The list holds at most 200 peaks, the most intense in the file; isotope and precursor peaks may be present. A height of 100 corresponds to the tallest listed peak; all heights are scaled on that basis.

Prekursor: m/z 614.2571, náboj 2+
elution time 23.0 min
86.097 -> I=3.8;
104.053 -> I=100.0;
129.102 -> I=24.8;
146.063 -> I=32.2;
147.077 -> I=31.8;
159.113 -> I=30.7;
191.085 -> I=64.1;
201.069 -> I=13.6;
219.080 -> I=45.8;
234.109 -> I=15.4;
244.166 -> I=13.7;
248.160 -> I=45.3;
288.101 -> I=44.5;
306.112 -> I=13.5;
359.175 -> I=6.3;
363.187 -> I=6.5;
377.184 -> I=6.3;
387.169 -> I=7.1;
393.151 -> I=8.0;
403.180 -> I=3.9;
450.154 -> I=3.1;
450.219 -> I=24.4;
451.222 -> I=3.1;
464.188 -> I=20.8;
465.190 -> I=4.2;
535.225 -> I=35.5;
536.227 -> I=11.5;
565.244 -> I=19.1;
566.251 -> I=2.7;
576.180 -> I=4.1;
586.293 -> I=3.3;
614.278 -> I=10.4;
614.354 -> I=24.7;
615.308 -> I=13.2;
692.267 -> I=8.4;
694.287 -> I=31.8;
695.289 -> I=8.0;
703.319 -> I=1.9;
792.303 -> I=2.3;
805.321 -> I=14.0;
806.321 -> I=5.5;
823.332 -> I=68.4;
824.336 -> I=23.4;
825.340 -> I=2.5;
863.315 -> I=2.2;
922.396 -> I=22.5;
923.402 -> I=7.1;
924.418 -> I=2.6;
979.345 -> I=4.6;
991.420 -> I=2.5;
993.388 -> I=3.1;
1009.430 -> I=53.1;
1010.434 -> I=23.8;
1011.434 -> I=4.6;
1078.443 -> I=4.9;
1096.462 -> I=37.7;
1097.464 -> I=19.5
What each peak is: {"104.053": "M immonium", "823.332": "y7", "191.085": "a2", "1009.430": "y9", "219.080": "b2", "248.160": "y2", "288.101": "b3-H2O", "1096.462": "y10", "694.287": "y6", "129.102": "y1-H2O", "450.219": "y4", "1010.434": "y9 13C", "824.336": "y7 13C", "922.396": "y8", "1097.464": "y10 13C", "565.244": "y5", "805.321": "y7-H2O", "201.069": "b2-H2O", "306.112": "b3", "695.289": "y6 13C", "387.169": "b4-H2O", "923.402": "y8 13C", "363.187": "y3", "806.321": "y7-H2O 13C", "1078.443": "y10-H2O", "1011.434": "y9 13C2", "403.180": "internal SSVE", "451.222": "y4 13C", "566.251": "y5 13C", "825.340": "y7 13C2", "991.420": "y9-H2O"}
Rank 1: MSSVEEDSDTK
How sure: 0.99
Modified residues: none
Calculated mass: 1226.4973 Da
Mass error: +1.9 ppm
Explained intensity: 71%
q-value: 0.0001
Source protein: Scaffold attachment factor B1 (Safb, D3YXK2)
Position in protein: 404-414
Taxon: Mus musculus
Precursor neutral mass: 1226.500 Da

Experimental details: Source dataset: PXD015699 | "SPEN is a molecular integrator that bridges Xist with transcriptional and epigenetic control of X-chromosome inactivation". The analysed material came from Mus musculus. Sample conditions: material: nuclear extract; extract: GFP-trap immunoprecipitate. The proteins underwent trypsin digestion. Tandem mass spectra were obtained on Q Exactive HF-X by means of HCD fragmentation.